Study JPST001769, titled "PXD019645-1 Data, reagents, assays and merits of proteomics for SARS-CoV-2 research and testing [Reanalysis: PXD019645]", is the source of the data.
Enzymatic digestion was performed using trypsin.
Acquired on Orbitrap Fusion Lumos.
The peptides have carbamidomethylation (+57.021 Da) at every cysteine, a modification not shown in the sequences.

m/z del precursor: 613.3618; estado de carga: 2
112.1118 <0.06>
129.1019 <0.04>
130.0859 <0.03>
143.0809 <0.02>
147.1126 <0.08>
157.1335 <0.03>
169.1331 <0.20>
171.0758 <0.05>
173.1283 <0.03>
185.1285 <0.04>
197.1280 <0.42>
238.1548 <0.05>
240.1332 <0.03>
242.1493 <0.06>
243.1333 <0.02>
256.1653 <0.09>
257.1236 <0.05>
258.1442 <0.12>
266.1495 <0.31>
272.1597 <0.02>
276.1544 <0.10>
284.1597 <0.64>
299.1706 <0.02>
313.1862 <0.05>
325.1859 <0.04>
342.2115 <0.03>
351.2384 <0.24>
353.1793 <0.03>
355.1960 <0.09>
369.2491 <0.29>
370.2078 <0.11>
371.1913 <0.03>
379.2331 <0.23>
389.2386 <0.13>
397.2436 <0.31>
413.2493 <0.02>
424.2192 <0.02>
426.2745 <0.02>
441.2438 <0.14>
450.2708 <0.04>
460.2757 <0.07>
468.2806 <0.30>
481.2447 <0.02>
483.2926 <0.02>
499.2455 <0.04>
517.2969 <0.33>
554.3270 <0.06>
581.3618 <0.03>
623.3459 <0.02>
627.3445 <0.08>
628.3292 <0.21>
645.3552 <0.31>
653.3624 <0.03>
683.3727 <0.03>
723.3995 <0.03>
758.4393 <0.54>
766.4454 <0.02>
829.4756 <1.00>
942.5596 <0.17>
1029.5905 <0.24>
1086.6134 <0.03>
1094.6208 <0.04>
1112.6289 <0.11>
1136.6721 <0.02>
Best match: (ac)-AVAIAAARVWR (90%)
Molecular formula: C56H92N18O13; Mass error: -0.1 ppm; Matched intensity: 53%; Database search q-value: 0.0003; Residues whose order the peaks leave open: A1-A3, A6-R11
Peak labels:
112.1118 <0.06> (unknown)
129.1019 <0.04> (unknown)
130.0859 <0.03> (unknown)
143.0809 <0.02> (int AA)
147.1126 <0.08> (unknown)
157.1335 <0.03> (unknown)
169.1331 <0.20> (unknown)
171.0758 <0.05> (unknown)
173.1283 <0.03> (unknown)
185.1285 <0.04> (a2)
197.1280 <0.42> (unknown)
238.1548 <0.05> (unknown)
240.1332 <0.03> (unknown)
242.1493 <0.06> (unknown)
243.1333 <0.02> (unknown)
256.1653 <0.09> (a3)
257.1236 <0.05> (unknown)
258.1442 <0.12> (unknown)
266.1495 <0.31> (b3-H2O)
272.1597 <0.02> (unknown)
276.1544 <0.10> (unknown)
284.1597 <0.64> (b3)
299.1706 <0.02> (unknown)
313.1862 <0.05> (unknown)
325.1859 <0.04> (unknown)
342.2115 <0.03> (unknown)
351.2384 <0.24> (unknown)
353.1793 <0.03> (unknown)
355.1960 <0.09> (unknown)
369.2491 <0.29> (a4)
370.2078 <0.11> (unknown)
371.1913 <0.03> (unknown)
379.2331 <0.23> (b4-H2O)
389.2386 <0.13> (unknown)
397.2436 <0.31> (b4)
413.2493 <0.02> (unknown)
424.2192 <0.02> (unknown)
426.2745 <0.02> (unknown)
441.2438 <0.14> (unknown)
450.2708 <0.04> (b5-H2O)
460.2757 <0.07> (unknown)
468.2806 <0.30> (b5)
481.2447 <0.02> (unknown)
483.2926 <0.02> (unknown)
499.2455 <0.04> (unknown)
517.2969 <0.33> (b10-H2O^2)
554.3270 <0.06> (unknown)
581.3618 <0.03> (unknown)
623.3459 <0.02> (unknown)
627.3445 <0.08> (unknown)
628.3292 <0.21> (unknown)
645.3552 <0.31> (unknown)
653.3624 <0.03> (unknown)
683.3727 <0.03> (unknown)
723.3995 <0.03> (unknown)
758.4393 <0.54> (y6)
766.4454 <0.02> (unknown)
829.4756 <1.00> (y7)
942.5596 <0.17> (y8)
1029.5905 <0.24> (unknown)
1086.6134 <0.03> (unknown)
1094.6208 <0.04> (unknown)
1112.6289 <0.11> (unknown)
1136.6721 <0.02> (unknown)